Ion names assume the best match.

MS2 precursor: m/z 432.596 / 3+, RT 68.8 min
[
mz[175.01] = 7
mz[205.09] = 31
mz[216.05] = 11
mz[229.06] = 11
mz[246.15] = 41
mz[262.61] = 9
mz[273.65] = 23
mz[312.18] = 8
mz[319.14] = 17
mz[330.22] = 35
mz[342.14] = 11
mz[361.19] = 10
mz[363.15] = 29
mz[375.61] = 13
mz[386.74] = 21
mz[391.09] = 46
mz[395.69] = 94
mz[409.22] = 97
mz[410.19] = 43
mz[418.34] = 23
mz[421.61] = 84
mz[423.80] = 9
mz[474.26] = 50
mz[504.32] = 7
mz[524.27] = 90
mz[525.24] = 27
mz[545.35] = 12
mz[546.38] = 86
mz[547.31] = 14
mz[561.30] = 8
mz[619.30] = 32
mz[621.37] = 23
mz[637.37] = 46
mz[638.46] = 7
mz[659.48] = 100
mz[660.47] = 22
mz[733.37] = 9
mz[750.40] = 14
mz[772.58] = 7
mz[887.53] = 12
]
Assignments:
175.01  y1 +R
312.18  y2 +H
409.22  y3 +P
205.09  y3++
524.27  y4 +D
262.61  y4++
637.37  y5 +L
319.14  y5++
750.40  y6 +L
375.61  y6++
418.34  b1 +[TMTpro]-L
546.38  b2 +Q
659.48  b3 +L
772.58  b4 +L
386.74  b4++
887.53  b5 +D
561.30  b7++ +PH
525.24  y4 M+1
547.31  b2 M+1
638.46  y5 M+1
660.47  b3 M+1
Match: [TMTpro]-LQLLDPHR, 0.99
Modified residues: a TMTpro tag on the N-terminus; Molecular formula: C52[13C]7H99N15[15N]2O15; Theoretical neutral mass: 1294.7682 Da; Intensity explained: 53%; Bonds covered: 7 of 7; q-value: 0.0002; Order not fixed by the main ion series: none

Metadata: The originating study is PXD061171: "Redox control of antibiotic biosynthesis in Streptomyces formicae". Species sampled: Streptomyces formicae. Sample details: material: whole-cell biomass; medium: SFM agar; time: 5 days growth. The peptides come from proteins digested with trypsin. Fragment spectra were generated by CID and measured on Orbitrap Eclipse. Fragment masses are of low resolution, good to about 0.5 m/z.